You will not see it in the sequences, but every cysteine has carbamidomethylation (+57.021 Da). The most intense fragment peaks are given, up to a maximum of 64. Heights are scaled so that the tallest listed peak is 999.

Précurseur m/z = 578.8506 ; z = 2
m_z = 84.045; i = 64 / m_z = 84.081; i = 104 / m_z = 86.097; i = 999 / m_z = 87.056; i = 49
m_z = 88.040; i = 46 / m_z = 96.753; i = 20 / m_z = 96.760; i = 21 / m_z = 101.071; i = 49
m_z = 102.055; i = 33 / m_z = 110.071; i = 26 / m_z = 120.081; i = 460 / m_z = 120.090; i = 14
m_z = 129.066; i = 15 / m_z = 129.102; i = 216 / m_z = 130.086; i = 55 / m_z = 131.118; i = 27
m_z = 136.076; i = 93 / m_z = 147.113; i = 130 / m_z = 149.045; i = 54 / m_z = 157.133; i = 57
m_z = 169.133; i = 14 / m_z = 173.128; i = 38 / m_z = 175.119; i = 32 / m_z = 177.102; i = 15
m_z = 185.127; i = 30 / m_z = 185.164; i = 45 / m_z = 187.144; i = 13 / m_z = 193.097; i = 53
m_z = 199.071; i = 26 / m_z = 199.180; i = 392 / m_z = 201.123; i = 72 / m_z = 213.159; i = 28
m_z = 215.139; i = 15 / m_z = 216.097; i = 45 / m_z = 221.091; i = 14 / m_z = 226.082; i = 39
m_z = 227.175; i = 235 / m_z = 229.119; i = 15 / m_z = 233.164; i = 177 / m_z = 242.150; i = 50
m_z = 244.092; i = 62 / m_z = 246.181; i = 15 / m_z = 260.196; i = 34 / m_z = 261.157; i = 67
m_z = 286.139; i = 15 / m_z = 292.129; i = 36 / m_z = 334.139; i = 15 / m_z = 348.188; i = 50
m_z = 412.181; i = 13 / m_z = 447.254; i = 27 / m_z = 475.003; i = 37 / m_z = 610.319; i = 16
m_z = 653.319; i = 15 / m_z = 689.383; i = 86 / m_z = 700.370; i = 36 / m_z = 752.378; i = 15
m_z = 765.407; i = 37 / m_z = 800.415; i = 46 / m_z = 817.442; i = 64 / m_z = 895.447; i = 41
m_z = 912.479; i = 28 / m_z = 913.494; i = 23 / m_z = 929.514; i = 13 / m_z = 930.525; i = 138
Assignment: ILLQNDSILK, probability 99%
Molecular formula: C52H93N13O16
Source protein: F-actin-capping protein subunit alpha (TRIADDRAFT_23547, B3RV08)
Order taken from the database: N5-I8
What each peak is:
- 84.05: Q-NH3 immonium
- 84.08: K-NH3 immonium
- 86.10: L/I immonium
- 87.06: N immonium
- 88.04: D immonium
- 101.07: Q immonium
- 129.10: y1-H2O
- 130.09: y1-NH3
- 147.11: y1
- 173.13: internal SI-CO
- 199.18: a2
- 201.12: internal SI
- 227.18: b2
- 242.15: internal LQ
- 260.20: y2
- 689.38: y6
- 800.42: y7-NH3
- 817.44: y7
- 913.49: y8-NH3
- 930.53: y8

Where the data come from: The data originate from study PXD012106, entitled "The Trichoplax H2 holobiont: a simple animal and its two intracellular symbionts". The biological source of the sample is Trichoplax sp. H2. Sample conditions: material: whole animals. For digestion, trypsin was used. Fragmentation was carried out by HCD, with Q Exactive as the instrument.